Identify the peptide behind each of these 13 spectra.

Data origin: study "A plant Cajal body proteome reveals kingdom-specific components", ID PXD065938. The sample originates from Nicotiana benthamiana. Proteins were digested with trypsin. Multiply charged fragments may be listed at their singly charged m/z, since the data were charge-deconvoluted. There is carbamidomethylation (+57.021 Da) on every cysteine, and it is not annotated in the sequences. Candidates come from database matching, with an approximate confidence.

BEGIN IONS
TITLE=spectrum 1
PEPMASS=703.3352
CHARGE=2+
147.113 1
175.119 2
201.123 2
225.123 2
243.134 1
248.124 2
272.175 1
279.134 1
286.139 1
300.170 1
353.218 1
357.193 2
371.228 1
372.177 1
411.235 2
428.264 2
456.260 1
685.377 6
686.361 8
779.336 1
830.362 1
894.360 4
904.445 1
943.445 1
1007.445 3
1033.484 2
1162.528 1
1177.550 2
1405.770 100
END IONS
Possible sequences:
1. EVGLLDEAAM[Oxidation]EGR 90%
Modified residues: oxidation on M10; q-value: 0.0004; Precursor neutral mass: 1404.656 Da
Ions assigned: 175.119 (y1), 779.336 (y7), 894.360 (y8), 1007.445 (y9), 1177.550 (y11), 286.139 (b3), 830.362 (y8-CH4SO), 943.445 (y9-CH4SO), 201.123 (a2)

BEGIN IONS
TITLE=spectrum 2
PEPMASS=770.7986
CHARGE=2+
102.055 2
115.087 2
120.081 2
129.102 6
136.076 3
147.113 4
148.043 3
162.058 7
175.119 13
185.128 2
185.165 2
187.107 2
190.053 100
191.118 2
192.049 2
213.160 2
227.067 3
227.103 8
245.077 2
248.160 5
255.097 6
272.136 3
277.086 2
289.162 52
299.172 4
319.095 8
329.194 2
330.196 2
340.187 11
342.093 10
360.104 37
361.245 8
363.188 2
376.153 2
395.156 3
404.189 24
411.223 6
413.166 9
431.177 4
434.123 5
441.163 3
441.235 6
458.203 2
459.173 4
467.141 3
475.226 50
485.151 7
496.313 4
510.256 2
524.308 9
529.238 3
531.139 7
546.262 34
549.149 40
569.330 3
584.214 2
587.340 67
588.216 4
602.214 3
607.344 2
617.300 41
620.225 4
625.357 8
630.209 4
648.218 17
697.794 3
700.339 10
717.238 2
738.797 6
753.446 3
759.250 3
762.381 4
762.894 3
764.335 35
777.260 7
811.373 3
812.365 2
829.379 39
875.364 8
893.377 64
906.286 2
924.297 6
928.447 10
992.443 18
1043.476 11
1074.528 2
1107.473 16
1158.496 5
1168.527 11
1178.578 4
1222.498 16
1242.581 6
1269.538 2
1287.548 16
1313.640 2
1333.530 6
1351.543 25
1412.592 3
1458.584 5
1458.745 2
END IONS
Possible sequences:
1. [Acetyl]-M[Oxidation]EDDVEM[Oxidation]AAADNR 99%
Modified residues: acetylation on the N-terminus, oxidation on M1 and oxidation on M7; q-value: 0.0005; Precursor neutral mass: 1539.583 Da
Ions assigned: 175.119 (y1), 289.162 (y2), 404.189 (y3), 475.226 (y4), 546.262 (y5), 617.300 (y6), 764.335 (y7), 893.377 (y8), 992.443 (y9), 1107.473 (y10), 1222.498 (y11), 1351.543 (y12), 190.053 (b1), 319.095 (b2), 434.123 (b3), 549.149 (b4), 648.218 (b5), 777.260 (b6), 924.297 (b7), 272.136 (y2-NH3), 458.203 (y4-NH3), 529.238 (y5-NH3), 700.339 (y7-CH4SO), 829.379 (y8-CH4SO), 875.364 (y8-H2O), 928.447 (y9-CH4SO), 1043.476 (y10-CH4SO), 1158.496 (y11-CH4SO), 1287.548 (y12-CH4SO), 1333.530 (y12-H2O), 255.097 (b2-CH4SO), 485.151 (b4-CH4SO), 531.139 (b4-H2O), 630.209 (b5-H2O), 759.250 (b6-H2O), 906.286 (b7-H2O), 162.058 (a1), 620.225 (a5), 738.797 (precursor-CH4SO(2+)), 227.067 (ED-H2O internal), 245.077 (ED internal), 277.086 (EM[Oxidation] internal), 342.093 (EDD-H2O internal), 360.104 (EDD internal), 376.153 (VEM[Oxidation] internal), 459.173 (EDDV internal), 102.055 (imm E)

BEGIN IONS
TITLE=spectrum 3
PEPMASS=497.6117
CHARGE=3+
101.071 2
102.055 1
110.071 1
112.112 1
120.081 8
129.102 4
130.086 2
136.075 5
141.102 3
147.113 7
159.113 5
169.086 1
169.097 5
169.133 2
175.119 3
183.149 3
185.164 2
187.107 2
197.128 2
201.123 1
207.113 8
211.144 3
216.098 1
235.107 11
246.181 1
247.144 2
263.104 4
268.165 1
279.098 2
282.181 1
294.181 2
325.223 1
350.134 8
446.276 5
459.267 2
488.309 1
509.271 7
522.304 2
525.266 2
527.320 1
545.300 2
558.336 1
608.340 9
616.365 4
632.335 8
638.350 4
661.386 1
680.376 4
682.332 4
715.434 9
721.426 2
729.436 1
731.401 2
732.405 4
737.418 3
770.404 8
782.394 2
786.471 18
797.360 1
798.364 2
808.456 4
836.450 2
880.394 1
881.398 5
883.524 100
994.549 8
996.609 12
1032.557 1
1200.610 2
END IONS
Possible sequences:
1. KPVTTQDLVSQFK 98%
Modified residues: none; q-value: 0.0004; Precursor neutral mass: 1489.813 Da
Ions assigned: 147.113 (y1), 294.181 (y2), 509.271 (y4), 608.340 (y5), 721.426 (y6), 836.450 (y7), 325.223 (b3), 527.320 (b5), 770.404 (b7), 129.102 (y1-H2O), 130.086 (y1-NH3), 638.350 (b6-NH3), 101.071 (imm Q), 120.081 (imm F)

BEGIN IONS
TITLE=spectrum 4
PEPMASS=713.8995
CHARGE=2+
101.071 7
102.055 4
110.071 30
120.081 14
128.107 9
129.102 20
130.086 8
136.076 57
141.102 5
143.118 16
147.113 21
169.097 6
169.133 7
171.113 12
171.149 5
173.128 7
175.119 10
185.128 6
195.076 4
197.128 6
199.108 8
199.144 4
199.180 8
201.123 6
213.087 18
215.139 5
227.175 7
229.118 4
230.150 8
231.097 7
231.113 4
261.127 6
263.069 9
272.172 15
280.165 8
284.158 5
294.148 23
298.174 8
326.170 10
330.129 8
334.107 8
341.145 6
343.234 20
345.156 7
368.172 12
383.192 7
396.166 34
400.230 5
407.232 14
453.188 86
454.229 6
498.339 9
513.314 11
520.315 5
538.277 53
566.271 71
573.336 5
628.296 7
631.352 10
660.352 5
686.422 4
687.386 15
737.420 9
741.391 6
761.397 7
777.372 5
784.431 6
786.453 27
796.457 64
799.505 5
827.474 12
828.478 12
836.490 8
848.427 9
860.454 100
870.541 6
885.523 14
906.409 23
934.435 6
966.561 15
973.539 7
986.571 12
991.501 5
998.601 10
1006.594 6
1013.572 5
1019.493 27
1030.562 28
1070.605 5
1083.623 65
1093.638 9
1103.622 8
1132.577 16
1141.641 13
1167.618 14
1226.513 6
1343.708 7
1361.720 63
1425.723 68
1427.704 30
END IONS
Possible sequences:
1. ETLPTVVACIPVK 90%
Modified residues: only the fixed ones; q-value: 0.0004; Precursor neutral mass: 1425.784 Da
Ions assigned: 147.113 (y1), 343.234 (y3), 687.386 (y6), 786.453 (y7), 885.523 (y8), 986.571 (y9), 1083.623 (y10), 231.097 (b2), 129.102 (y1-H2O), 130.086 (y1-NH3), 213.087 (b2-H2O), 326.170 (b3-H2O), 102.055 (a1)

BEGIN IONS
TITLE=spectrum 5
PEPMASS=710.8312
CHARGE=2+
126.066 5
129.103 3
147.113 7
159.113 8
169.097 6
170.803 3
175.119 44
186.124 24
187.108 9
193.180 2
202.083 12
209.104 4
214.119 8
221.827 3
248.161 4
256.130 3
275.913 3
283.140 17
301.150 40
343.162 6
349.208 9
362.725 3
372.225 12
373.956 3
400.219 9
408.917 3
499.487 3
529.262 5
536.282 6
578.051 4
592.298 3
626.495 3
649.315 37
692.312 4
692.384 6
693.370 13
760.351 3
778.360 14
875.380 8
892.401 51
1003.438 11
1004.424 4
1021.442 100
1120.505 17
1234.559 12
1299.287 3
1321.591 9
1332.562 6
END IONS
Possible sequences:
1. VSNVENEGNETTK 99%
Modified residues: none; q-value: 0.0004; Precursor neutral mass: 1419.648 Da
Ions assigned: 147.113 (y1), 248.161 (y2), 349.208 (y3), 592.298 (y5), 649.315 (y6), 778.360 (y7), 892.401 (y8), 1021.442 (y9), 1120.505 (y10), 1234.559 (y11), 1321.591 (y12), 187.108 (b2), 301.150 (b3), 400.219 (b4), 529.262 (b5), 129.103 (y1-H2O), 760.351 (y7-H2O), 875.380 (y8-NH3), 1003.438 (y9-H2O), 1004.424 (y9-NH3), 169.097 (b2-H2O), 283.140 (b3-H2O), 159.113 (a2), 372.225 (a4), 186.124 (NV-CO internal), 202.083 (SN internal), 214.119 (NV internal), 343.162 (NVE internal)

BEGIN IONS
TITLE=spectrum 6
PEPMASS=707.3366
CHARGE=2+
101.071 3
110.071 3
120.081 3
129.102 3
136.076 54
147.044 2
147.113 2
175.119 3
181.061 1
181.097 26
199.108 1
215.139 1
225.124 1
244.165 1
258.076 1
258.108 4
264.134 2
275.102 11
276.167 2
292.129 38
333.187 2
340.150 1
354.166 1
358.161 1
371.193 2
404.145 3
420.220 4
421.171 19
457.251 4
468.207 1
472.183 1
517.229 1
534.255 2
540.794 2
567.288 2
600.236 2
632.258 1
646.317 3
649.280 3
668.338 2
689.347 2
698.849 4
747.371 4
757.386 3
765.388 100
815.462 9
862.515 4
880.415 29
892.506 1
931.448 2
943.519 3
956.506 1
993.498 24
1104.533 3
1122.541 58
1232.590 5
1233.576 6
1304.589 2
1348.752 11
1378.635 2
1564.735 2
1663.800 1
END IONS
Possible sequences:
1. YQELDPTFSGTR 99%
Modified residues: none; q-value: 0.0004; Precursor neutral mass: 1412.659 Da
Ions assigned: 175.119 (y1), 276.167 (y2), 333.187 (y3), 420.220 (y4), 567.288 (y5), 668.338 (y6), 765.388 (y7), 880.415 (y8), 993.498 (y9), 1122.541 (y10), 292.129 (b2), 421.171 (b3), 534.255 (b4), 649.280 (b5), 747.371 (y7-H2O), 1104.533 (y10-H2O), 1232.590 (y11-H2O), 1233.576 (y11-NH3), 275.102 (b2-NH3), 404.145 (b3-NH3), 517.229 (b4-NH3), 632.258 (b5-NH3), 264.134 (a2), 181.097 (PT-H2O internal), 199.108 (PT internal), 258.108 (QE internal), 340.150 (ELD-H2O internal), 358.161 (ELD internal), 371.193 (QEL internal), 101.071 (imm Q), 120.081 (imm F), 136.076 (imm Y)

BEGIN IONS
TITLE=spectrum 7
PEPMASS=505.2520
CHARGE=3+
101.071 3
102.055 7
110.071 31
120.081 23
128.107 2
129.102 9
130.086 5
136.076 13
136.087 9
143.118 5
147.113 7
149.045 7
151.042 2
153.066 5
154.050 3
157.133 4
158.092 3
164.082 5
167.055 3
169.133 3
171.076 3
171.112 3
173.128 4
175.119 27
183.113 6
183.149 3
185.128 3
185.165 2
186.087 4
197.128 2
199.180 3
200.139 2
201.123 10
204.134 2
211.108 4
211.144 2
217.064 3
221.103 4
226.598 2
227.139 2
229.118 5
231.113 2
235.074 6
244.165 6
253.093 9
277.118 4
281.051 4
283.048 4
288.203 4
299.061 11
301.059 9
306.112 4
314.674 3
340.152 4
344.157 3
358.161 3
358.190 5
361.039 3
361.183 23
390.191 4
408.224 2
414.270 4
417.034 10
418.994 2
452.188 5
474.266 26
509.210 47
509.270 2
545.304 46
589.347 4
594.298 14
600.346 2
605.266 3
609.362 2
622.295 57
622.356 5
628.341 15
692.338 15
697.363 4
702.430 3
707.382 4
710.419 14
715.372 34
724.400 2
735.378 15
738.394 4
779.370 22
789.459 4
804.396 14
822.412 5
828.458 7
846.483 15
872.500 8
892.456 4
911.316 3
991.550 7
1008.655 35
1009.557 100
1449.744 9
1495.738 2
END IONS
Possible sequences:
1. HDAQGLLSM[Oxidation]AIADR 99%
Modified residues: oxidation on M9; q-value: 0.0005; Precursor neutral mass: 1512.734 Da
Ions assigned: 175.119 (y1), 361.183 (y3), 474.266 (y4), 545.304 (y5), 692.338 (y6), 779.370 (y7), 390.191 (y7(2+)), 892.456 (y8), 253.093 (b2), 452.188 (b4), 226.598 (b4(2+)), 509.210 (b5), 622.295 (b6), 735.378 (b7), 822.412 (b8), 158.092 (y1-NH3), 344.157 (y3-NH3), 628.341 (y6-CH4SO), 715.372 (y7-CH4SO), 358.190 (y7-CH4SO(2+)), 828.458 (y8-CH4SO), 605.266 (b6-NH3), 804.396 (b8-H2O), 594.298 (a6), 707.382 (a7), 306.112 (SM[Oxidation]A internal), 101.071 (imm Q), 110.071 (imm H)

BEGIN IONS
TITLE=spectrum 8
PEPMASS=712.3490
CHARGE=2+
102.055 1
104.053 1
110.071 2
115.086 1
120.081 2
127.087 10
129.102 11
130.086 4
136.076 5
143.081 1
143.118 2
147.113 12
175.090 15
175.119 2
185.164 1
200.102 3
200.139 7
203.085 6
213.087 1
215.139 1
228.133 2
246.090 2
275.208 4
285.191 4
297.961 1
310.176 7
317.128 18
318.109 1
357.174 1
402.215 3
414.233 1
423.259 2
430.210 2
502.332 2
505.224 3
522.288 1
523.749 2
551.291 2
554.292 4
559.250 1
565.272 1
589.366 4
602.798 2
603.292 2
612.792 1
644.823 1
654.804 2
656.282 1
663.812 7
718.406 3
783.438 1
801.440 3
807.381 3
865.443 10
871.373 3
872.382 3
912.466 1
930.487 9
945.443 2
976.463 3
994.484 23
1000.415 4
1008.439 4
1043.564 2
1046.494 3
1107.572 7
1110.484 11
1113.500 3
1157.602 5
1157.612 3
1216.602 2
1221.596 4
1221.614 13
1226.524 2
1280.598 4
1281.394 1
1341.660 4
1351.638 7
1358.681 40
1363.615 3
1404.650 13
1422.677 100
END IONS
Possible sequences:
1. AMNLEM[Oxidation]ESNLKK 99%
Modified residues: oxidation on M6; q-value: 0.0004; Precursor neutral mass: 1422.683 Da
Ions assigned: 147.113 (y1), 275.208 (y2), 502.332 (y4), 589.366 (y5), 718.406 (y6), 865.443 (y7), 994.484 (y8), 1107.572 (y9), 554.292 (y9(2+)), 1221.614 (y10), 203.085 (b2), 317.128 (b3), 430.210 (b4), 559.250 (b5), 129.102 (y1-H2O), 130.086 (y1-NH3), 930.487 (y8-CH4SO), 522.288 (y9-CH4SO(2+)), 1157.612 (y10-CH4SO), 602.798 (y10-NH3(2+)), 175.090 (a2), 402.215 (a4), 357.174 (NLE internal), 102.055 (imm E), 104.053 (imm M)

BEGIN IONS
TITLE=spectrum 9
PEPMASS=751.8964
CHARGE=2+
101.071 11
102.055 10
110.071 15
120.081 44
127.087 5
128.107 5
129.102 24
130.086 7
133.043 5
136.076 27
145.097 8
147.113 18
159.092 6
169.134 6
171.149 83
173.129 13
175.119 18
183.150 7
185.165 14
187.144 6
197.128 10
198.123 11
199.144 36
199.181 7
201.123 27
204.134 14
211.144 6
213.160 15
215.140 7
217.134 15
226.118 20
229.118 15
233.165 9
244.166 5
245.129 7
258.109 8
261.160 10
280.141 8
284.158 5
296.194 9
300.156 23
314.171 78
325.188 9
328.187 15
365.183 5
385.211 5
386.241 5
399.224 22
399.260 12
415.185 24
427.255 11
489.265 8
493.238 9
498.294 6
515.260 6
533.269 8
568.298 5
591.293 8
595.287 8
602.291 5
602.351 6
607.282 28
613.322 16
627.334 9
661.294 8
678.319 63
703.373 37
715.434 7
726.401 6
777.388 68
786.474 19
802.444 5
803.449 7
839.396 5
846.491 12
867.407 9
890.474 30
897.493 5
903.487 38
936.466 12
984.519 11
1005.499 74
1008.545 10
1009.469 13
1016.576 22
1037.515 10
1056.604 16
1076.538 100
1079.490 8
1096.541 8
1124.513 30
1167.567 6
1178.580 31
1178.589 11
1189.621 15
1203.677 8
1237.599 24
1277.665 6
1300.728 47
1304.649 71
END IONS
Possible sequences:
1. DSPFGNVALLADVGK 90%
Modified residues: none; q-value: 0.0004; Precursor neutral mass: 1501.778 Da
Ions assigned: 147.113 (y1), 204.134 (y2), 489.265 (y5), 602.351 (y6), 715.434 (y7), 786.474 (y8), 1056.604 (y11), 1203.677 (y12), 1300.728 (y13), 129.102 (y1-H2O), 130.086 (y1-NH3), 120.081 (imm F)

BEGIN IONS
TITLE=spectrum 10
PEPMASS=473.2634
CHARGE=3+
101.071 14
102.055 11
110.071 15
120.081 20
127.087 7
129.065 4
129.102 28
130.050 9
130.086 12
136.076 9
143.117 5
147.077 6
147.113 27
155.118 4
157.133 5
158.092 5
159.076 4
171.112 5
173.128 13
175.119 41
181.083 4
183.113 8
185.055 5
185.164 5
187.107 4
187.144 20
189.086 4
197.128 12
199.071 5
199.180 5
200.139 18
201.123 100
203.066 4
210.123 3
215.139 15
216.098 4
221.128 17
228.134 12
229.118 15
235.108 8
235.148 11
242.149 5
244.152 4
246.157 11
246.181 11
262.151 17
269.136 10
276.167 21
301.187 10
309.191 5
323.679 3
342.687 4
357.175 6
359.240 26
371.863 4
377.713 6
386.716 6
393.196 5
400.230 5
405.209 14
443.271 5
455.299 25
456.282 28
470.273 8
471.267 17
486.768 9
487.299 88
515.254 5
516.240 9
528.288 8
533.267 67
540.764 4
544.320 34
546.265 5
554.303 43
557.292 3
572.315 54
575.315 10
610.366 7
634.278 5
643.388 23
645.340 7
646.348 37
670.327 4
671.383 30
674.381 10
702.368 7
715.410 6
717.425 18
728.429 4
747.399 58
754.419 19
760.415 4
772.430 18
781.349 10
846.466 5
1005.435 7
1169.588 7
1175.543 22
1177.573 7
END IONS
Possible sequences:
1. RVSGATVTIQETR 99%
Modified residues: none; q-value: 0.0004; Precursor neutral mass: 1416.768 Da
Ions assigned: 175.119 (y1), 276.167 (y2), 405.209 (y3), 533.267 (y4), 646.348 (y5), 323.679 (y5(2+)), 747.399 (y6), 846.466 (y7), 400.230 (b4), 471.267 (b5), 572.315 (b6), 671.383 (b7), 772.430 (b8), 386.716 (b8(2+)), 158.092 (y1-NH3), 515.254 (y4-H2O), 516.240 (y4-NH3), 120.081 (b2-NH3(2+)), 554.303 (b6-H2O), 754.419 (b8-H2O), 377.713 (b8-H2O(2+)), 443.271 (a5), 544.320 (a6), 643.388 (a7), 216.098 (SGA internal), 101.071 (imm Q), 102.055 (imm E)

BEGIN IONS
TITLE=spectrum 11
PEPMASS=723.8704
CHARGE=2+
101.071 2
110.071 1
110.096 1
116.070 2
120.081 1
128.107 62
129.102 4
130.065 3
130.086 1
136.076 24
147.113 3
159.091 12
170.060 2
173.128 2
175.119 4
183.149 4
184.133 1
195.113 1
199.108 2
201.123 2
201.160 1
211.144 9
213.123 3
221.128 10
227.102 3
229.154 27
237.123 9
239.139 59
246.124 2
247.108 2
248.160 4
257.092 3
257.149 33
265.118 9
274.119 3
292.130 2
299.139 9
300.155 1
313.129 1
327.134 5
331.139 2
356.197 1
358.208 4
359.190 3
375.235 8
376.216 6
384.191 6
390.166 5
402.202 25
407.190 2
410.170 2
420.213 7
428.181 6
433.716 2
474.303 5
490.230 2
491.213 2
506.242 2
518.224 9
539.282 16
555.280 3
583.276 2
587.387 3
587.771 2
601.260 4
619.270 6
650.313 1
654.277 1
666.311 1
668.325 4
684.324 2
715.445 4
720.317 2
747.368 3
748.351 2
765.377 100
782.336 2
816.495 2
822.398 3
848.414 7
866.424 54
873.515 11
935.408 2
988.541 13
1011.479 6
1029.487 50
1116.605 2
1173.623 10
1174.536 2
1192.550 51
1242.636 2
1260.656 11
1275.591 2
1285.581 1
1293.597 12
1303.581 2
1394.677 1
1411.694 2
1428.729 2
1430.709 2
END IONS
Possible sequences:
1. WSGQDGTQLVSLR 90%
Modified residues: none; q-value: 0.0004; Precursor neutral mass: 1445.726 Da
Ions assigned: 175.119 (y1), 375.235 (y3), 474.303 (y4), 587.387 (y5), 715.445 (y6), 816.495 (y7), 873.515 (y8), 988.541 (y9), 1116.605 (y10), 1173.623 (y11), 1260.656 (y12), 274.119 (b2), 331.139 (b3), 358.208 (y3-NH3), 1242.636 (y12-H2O), 313.129 (b3-H2O), 246.124 (a2), 101.071 (imm Q), 159.091 (imm W)

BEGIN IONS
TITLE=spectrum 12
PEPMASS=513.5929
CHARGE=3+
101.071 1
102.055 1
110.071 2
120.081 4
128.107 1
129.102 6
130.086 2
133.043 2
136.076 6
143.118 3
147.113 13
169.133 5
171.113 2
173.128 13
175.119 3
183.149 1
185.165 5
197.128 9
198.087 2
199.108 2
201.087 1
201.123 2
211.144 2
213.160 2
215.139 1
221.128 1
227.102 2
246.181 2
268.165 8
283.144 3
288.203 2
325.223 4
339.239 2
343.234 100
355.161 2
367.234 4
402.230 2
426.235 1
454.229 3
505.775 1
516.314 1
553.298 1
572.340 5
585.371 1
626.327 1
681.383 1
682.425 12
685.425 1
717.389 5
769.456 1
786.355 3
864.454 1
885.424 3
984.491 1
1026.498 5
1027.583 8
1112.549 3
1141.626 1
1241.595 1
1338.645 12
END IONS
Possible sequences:
1. SIPEGAVVCNVEHK 99%
Modified residues: only the fixed ones; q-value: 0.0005; Precursor neutral mass: 1537.757 Da
Ions assigned: 147.113 (y1), 626.327 (y5), 786.355 (y6), 885.424 (y7), 984.491 (y8), 1112.549 (y10), 1241.595 (y11), 1338.645 (y12), 201.123 (b2), 129.102 (y1-H2O), 130.086 (y1-NH3), 173.128 (a2), 102.055 (imm E), 110.071 (imm H), 133.043 (imm C(cam))

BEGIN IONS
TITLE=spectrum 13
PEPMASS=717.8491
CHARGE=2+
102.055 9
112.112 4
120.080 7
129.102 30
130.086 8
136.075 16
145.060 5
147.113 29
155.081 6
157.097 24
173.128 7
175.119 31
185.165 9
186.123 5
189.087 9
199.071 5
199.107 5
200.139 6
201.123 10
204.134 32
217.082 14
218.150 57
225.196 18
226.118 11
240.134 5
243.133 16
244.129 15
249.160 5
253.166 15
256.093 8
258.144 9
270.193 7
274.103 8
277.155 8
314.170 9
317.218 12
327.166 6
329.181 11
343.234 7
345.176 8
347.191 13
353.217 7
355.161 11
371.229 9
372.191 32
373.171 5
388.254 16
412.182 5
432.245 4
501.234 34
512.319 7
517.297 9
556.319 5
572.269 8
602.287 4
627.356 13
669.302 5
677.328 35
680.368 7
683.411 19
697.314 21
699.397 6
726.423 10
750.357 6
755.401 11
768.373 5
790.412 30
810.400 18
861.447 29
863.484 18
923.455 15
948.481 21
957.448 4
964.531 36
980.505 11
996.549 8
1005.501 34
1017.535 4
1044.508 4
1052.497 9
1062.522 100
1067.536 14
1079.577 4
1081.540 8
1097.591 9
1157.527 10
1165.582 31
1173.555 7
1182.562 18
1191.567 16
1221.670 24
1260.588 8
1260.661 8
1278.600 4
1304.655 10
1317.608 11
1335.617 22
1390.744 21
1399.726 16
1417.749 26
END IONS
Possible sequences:
1. VGSEGGSALCEALGK 99%
Modified residues: only the fixed ones; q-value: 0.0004; Precursor neutral mass: 1433.684 Da
Ions assigned: 147.113 (y1), 204.134 (y2), 317.218 (y3), 388.254 (y4), 517.297 (y5), 677.328 (y6), 790.412 (y7), 861.447 (y8), 948.481 (y9), 1005.501 (y10), 1062.522 (y11), 1191.567 (y12), 1278.600 (y13), 1335.617 (y14), 157.097 (b2), 244.129 (b3), 373.171 (b4), 130.086 (y1-NH3), 186.123 (y2-H2O), 371.229 (y4-NH3), 1044.508 (y11-H2O), 1173.555 (y12-H2O), 1260.588 (y13-H2O), 1317.608 (y14-H2O), 226.118 (b3-H2O), 355.161 (b4-H2O), 412.182 (b5-H2O), 129.102 (a2), 345.176 (a4), 256.093 (GSE-H2O internal), 274.103 (GSE internal), 314.170 (EAL internal), 329.181 (GSAL internal), 102.055 (imm E)